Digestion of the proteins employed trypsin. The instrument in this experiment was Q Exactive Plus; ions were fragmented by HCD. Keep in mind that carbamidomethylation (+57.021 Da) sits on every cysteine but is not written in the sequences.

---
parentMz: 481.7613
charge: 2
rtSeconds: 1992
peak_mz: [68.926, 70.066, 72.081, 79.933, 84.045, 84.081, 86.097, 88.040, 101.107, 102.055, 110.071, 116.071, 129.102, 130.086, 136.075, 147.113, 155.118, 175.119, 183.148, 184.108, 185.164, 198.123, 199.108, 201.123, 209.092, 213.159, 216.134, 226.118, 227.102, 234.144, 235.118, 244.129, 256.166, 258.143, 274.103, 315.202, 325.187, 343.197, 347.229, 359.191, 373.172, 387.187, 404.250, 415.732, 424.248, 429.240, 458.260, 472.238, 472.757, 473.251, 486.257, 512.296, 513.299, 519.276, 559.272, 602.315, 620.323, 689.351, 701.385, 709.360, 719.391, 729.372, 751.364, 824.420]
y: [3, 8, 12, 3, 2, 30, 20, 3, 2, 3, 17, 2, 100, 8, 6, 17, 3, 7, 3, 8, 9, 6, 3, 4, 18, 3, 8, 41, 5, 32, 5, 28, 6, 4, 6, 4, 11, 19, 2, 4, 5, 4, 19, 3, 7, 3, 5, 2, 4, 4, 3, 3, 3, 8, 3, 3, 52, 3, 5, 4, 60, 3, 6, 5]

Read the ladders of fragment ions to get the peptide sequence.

Precursor m/z 481.7613 at 2+ works out to 961.508 Da neutral mass.

Starting from water plus a proton (19.018), the y series reads from the C-terminus:
y1 147.113: +128.095 = K
y2 234.144: +87.031 = S
y3 347.229: +113.085 = L/I
y4 404.250: +57.021 = G
y5 519.276: +115.026 = D
y6 620.323: +101.047 = T
y7 719.391: +99.068 = V
Whole peptide (MH+) minus the last y ion: 243.12 = a gap (could be D + K, or R + S, in either order)

b series (read from the N-terminus; start 1.007, a proton):
b2 244.129: +243.122 = a gap (could be D + K, or R + S, in either order)
b3 343.197: +99.068 = V
b5 559.272: +216.075 = a gap (could be D + T, or E + S, in either order)
b7 729.372: +170.100 = a gap (could be A + V, or G + L/I, in either order)
Difference between MH+ less water and the last b ion: 215.13 = a gap (could be K + S, in either order)

What the steps support is [243.122]VTDGLSK; they leave the rest open. Any L could be I.

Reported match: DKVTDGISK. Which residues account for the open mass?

243.122 = DK (calculated 243.122)
Its calculated mass is 961.508 Da, and the precursor gives 961.508.

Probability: 0.99
Identified fragments: 147.113 y1 | 234.144 y2 | 347.229 y3 | 404.250 y4 | 519.276 y5 | 620.323 y6 | 719.391 y7 | 424.248 y8^2 | 244.129 b2 | 343.197 b3 | 559.272 b5 | 729.372 b7 | 129.102 y1-H2O | 130.086 y1-NH3 | 602.315 y6-H2O | 701.385 y7-H2O | 415.732 y8-NH3^2 | 226.118 b2-H2O | 227.102 b2-NH3 | 325.187 b3-H2O | 88.040 a1 | 216.134 a2 | 315.202 a3 | 472.757 parent-H2O^2 | 473.251 parent-NH3^2 | 201.123 int(VT) | 258.143 int(GIS) | 274.103 int(TDG) | 373.172 int(VTDG) | 387.187 int(TDGI) | 72.081 imm V | 84.081 imm K-NH3 | 86.097 imm L/I | 101.107 imm K